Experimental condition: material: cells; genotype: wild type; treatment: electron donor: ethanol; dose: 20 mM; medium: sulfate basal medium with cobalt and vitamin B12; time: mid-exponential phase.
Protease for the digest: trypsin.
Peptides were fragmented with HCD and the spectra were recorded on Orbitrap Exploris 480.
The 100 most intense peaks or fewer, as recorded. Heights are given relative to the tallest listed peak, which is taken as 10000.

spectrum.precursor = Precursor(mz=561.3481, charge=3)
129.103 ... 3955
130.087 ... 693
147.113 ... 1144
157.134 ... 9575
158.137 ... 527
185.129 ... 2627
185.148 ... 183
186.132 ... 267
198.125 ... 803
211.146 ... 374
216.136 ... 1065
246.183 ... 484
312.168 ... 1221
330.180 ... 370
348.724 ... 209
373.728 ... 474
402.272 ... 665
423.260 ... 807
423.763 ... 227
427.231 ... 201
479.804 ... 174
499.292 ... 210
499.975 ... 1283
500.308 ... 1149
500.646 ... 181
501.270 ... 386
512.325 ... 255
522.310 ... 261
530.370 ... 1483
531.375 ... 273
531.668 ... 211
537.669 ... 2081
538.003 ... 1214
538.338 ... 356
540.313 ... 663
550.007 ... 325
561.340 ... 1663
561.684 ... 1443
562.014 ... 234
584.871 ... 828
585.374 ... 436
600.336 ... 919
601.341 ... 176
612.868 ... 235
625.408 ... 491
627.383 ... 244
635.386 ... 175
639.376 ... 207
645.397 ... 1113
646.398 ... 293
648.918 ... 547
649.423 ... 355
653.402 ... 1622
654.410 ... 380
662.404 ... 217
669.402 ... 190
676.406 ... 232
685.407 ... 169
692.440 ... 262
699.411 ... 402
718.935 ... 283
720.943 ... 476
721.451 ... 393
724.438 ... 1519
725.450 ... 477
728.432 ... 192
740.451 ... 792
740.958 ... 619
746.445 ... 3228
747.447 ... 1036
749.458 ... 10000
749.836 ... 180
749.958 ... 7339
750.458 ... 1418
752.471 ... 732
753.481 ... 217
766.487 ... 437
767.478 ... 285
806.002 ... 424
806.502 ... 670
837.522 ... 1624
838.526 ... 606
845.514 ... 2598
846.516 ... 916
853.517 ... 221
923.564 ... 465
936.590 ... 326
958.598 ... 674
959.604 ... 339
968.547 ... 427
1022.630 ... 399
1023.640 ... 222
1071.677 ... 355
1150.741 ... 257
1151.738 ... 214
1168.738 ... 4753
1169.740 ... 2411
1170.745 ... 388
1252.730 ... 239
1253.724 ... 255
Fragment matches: 147.113 y1, 246.183 y2, 402.272 y4, 530.370 y5, 645.397 y6, 746.445 y7, 373.728 y7(2+), 845.514 y8, 423.260 y8(2+), 958.598 y9, 479.804 y9(2+), 1071.677 y10, 1168.738 y11, 584.871 y11(2+), 648.918 y12(2+), 692.440 y13(2+), 720.943 y14(2+), 749.458 y15(2+), 499.975 y15(3+), 806.002 y16(2+), 537.669 y16(3+), 185.129 b2, 724.438 b8, 837.522 b9, 936.590 b10, 669.402 b14(2+), 718.935 b15(2+), 129.103 y1-18, 130.087 y1-17, 627.383 y6-18, 728.432 y7-18, 1150.741 y11-18, 740.451 y15-18(2+), 157.134 a2, 198.125 internal-SK-18, 211.146 internal-PL, 216.136 internal-SK, 330.180 internal-GGSK, 639.376 internal-PLIVTD, 158.137 a2+i, 186.132 b2+i, 423.763 y8(2+)+i, 500.308 y15(3+)+i, 500.646 y15(3+)+2i, 531.375 y5+i, 538.003 y16(3+)+i, 538.338 y16(3+)+2i, 585.374 y11(2+)+i, 646.398 y6+i, 649.423 y12(2+)+i, 721.451 y14(2+)+i, 740.958 y15-18(2+)+i, 747.447 y7+i, 749.958 y15(2+)+i, 750.458 y15(2+)+2i, 806.502 y16(2+)+i, 838.526 b9+i, 846.516 y8+i, 959.604 y9+i, 1151.738 y11-18+i, 1169.740 y11+i, 1170.745 y11+2i
Peptide candidates:
1. ALGGSKPLIVTDKGVVK, 99%
Modifications: none; Chemical formula: C76H136N20O22; Calculated mass: 1681.0138 Da; Error: +5.1 ppm; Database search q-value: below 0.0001; From protein: L-threonine dehydrogenase (C3Y92_00550, A0A4P6HFU0); Position in protein: 32-48; Residues whose order the peaks leave open: none